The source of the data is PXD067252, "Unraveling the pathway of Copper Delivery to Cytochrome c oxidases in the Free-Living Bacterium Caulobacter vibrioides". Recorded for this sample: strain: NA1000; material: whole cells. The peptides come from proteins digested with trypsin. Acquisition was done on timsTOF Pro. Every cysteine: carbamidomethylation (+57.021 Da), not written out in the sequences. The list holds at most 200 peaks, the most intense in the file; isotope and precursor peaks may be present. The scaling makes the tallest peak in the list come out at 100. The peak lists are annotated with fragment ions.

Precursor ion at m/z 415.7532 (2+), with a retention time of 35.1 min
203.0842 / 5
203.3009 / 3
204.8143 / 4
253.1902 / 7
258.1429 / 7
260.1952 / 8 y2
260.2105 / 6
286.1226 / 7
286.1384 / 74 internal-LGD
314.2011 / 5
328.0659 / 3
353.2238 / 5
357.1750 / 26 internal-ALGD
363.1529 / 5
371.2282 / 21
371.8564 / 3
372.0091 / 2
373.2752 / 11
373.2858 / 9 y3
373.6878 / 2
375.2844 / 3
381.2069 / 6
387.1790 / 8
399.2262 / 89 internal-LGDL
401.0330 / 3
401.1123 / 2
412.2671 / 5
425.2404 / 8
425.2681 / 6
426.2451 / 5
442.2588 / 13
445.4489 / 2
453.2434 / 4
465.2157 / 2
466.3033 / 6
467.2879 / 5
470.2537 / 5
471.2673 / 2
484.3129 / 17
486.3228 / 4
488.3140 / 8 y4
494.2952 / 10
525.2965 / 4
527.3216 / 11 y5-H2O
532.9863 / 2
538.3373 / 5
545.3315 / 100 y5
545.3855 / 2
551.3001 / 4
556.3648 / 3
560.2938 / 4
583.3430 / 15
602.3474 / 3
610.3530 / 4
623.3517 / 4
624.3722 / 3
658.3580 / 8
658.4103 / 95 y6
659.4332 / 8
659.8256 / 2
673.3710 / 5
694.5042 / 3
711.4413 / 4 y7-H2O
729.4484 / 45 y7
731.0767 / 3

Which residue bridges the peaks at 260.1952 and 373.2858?
The step is 113.0906; leucine or isoleucine (L/I) has residue mass 113.0841 and matches it.

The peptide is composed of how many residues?
Length: 8 residues.

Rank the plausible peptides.
  TALGDLIK | 99%

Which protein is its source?
Metal-dependent hydrolase (CCNA_02012, A0A0H3C8R5), residues 218 to 225.

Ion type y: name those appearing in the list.
y2, y3, y4, y5, y6 and y7.

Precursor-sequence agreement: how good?
Computed m/z 415.7527, giving +1.1 ppm error.